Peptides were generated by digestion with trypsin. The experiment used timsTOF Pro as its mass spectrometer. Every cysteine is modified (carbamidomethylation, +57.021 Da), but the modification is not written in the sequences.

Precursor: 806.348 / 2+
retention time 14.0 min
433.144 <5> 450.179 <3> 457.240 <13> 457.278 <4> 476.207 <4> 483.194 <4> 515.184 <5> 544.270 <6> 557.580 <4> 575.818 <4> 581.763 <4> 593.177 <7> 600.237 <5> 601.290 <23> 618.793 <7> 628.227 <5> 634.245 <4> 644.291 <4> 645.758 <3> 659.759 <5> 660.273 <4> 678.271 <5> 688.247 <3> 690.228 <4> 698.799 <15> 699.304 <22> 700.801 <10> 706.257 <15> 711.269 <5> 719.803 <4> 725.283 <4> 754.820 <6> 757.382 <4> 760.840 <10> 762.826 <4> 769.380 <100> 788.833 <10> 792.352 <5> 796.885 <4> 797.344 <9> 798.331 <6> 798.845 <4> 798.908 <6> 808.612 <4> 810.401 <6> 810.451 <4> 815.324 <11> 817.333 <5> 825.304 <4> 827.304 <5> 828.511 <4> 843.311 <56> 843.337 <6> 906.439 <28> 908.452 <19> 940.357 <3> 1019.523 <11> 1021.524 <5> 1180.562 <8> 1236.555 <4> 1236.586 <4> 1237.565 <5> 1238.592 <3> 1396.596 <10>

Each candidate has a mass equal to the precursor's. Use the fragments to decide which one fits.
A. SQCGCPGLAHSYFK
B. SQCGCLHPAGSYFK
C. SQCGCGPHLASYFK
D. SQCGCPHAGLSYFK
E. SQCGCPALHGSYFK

Best fit: B

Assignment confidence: 99%
Interpreted peaks: 769.38 -> y7; 843.31 -> b7; 906.44 -> y8; 601.29 -> y5; 699.30 -> y12++ M+1; 698.80 -> y12++; 706.26 -> b6; 457.24 -> y3; 815.32 -> a7; 1019.52 -> y9; 1396.60 -> y12; 797.34 -> prec-H2O++; 593.18 -> b5; 618.79 -> y11++; 544.27 -> y4; 433.14 -> b4; 659.76 -> b12++; 476.21 -> internal-PAGSY; 581.76 -> y10-NH3++; 1236.59 -> y11; 825.30 -> b7-H2O; 762.83 -> y13++; 940.36 -> b8; 688.25 -> b6-H2O